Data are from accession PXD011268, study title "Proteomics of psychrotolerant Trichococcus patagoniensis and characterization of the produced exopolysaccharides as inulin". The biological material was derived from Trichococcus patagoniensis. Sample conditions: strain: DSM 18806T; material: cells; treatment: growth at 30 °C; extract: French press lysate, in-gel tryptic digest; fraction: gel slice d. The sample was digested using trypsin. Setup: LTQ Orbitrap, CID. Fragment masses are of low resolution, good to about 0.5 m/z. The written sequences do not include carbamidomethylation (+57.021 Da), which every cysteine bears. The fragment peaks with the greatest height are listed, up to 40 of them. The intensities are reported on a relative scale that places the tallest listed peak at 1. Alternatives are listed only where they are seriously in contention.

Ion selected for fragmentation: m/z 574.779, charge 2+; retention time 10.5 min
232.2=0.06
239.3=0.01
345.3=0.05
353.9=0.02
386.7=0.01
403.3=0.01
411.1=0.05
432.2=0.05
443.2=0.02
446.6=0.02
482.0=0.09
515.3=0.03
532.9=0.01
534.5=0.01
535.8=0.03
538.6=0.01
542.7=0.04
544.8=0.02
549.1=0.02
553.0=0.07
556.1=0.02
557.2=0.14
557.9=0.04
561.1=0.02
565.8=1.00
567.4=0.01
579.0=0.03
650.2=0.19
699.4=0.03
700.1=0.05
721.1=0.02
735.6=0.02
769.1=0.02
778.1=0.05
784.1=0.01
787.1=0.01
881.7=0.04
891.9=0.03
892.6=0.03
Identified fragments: 232.2: y2 | 345.3: y3 | 411.1: b4-NH3 | 432.2: y4 | 482.0: b5-NH3 | 565.8: prec-H2O²⁺ | 579.0: y5 | 650.2: y6 | 700.1: b7-NH3 | 778.1: y8
Sequence: QQNGAAM(ox)SLGR
Confidence: 99%
Also possible: none in contention
PTMs: oxidation on M7; Bond coverage: 6 of 10; Protein match: Formate acetyltransferase (C8U37_10827, A0A2T5IKY9); Position in protein: 257-267; Species: Trichococcus patagoniensis; Order not fixed by the main ion series: Q1-N3, G4-A5, G10-R11